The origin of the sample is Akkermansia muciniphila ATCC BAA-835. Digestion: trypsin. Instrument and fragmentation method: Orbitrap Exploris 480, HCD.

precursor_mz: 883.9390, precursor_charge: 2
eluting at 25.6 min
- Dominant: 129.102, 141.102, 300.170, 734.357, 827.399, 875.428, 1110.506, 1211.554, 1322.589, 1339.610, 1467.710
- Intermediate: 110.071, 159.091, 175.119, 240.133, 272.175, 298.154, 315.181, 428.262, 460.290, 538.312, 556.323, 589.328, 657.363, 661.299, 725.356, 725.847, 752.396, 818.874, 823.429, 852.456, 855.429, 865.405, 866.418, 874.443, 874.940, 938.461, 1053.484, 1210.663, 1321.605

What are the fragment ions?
[(175.119, "y1+ +R"), (460.290, "y4+ +ALT"), (589.328, "y5+ +E"), (752.396, "y6+ +Y"), (823.429, "y7+ +A"), (938.461, "y8+ +D"), (1053.484, "y9+ +D"), (1110.506, "y10+ +G"), (1211.554, "y11+ +T"), (1339.610, "y12+ +Q"), (1467.710, "y13+ +K"), (734.357, "y13++"), (827.399, "y14++ +W"), (300.170, "b2+ +IW"), (428.262, "b3+ +K"), (556.323, "b4+ +Q"), (657.363, "b5+ +T"), (1321.605, "y12-H2O+"), (1322.589, "y12-NH3+"), (661.299, "y12-H2O++"), (725.356, "y13-H2O++"), (725.847, "y13-NH3++"), (818.874, "y14-NH3++"), (538.312, "b4-H2O+"), (272.175, "a2+"), (874.940, "p-H2O++"), (875.428, "p-NH3++"), (315.181, "WK internal"), (159.091, "Imm-W")]

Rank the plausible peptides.
1. IWKQTGDDAYEALTR, high, 99%

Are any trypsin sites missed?
It contains 1, located after K3.

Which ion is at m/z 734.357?
At m/z 734.357: y13++, corresponding to the last 13 residues (KQTGDDAYEALTR), charge 2+.